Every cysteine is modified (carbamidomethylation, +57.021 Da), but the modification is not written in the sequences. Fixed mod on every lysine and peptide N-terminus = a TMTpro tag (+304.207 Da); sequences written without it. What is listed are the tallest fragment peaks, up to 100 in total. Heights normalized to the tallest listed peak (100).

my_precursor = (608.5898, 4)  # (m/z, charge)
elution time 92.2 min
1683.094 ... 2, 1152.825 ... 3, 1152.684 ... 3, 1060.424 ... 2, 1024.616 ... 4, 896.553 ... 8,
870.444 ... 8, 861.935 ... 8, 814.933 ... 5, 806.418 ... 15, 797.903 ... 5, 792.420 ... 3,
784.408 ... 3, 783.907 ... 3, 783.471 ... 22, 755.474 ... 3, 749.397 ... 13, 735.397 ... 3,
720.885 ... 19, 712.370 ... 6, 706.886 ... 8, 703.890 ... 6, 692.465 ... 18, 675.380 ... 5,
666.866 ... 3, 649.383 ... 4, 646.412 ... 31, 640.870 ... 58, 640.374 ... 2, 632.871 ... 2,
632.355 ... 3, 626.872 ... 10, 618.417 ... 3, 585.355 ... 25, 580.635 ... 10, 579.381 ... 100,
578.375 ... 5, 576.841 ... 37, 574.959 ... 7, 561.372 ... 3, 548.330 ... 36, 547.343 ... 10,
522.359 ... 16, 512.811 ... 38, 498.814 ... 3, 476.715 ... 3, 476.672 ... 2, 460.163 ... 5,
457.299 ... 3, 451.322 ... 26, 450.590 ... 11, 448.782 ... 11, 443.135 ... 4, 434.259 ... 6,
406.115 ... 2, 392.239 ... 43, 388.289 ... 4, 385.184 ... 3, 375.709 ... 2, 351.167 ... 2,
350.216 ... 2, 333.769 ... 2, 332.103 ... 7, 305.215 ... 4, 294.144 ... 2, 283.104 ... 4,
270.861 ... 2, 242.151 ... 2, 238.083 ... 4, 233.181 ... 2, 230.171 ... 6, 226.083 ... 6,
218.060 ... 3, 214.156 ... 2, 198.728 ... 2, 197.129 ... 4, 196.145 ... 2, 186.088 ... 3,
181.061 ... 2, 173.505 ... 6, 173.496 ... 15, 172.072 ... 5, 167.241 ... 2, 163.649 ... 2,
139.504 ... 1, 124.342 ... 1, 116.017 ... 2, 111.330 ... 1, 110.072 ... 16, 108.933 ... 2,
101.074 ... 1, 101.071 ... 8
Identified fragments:
- y1, 451.322
- y2, 522.359
- y3, 579.381
- y4, 692.465
- b1, 434.259
- b2, 547.343
- b3, 646.412
- b4, 783.471
- b4²⁺, 392.239
- b5, 896.553
- b5²⁺, 448.782
- b6, 1024.616
- b6²⁺, 512.811
- b7²⁺, 548.330
- b8, 1152.684
- b8²⁺, 576.841
- b9²⁺, 640.870
- b10²⁺, 720.885
- b11²⁺, 749.397
- b12²⁺, 806.418
- b13²⁺, 870.444
- y3-H2O, 561.372
- b9-NH3²⁺, 632.355
- b10-NH3²⁺, 712.370
- b12-NH3²⁺, 797.903
- b13-NH3²⁺, 861.935
- a3, 618.417
- a4, 755.474
- int GN, 172.072
- int GQ, 186.088
- int IQ-CO, 214.156
- int CG, 218.060
- int IQ, 242.151
- int CGN, 332.103
- int QAGQ, 385.184
- int QCGN, 460.163
- imm. Q, 101.071
- imm. H, 110.072
- cleaved tag, 305.215
Match: EIVHIQAGQCGNQIGAK
Certainty: uncertain
Not ruled out: EIVHLQAGQCGNQIGAK, uncertain

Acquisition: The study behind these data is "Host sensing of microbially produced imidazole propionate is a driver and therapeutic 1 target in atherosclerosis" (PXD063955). This one is from Mus musculus. Protease for the digest: trypsin. Run on Orbitrap Fusion, fragmented with HCD.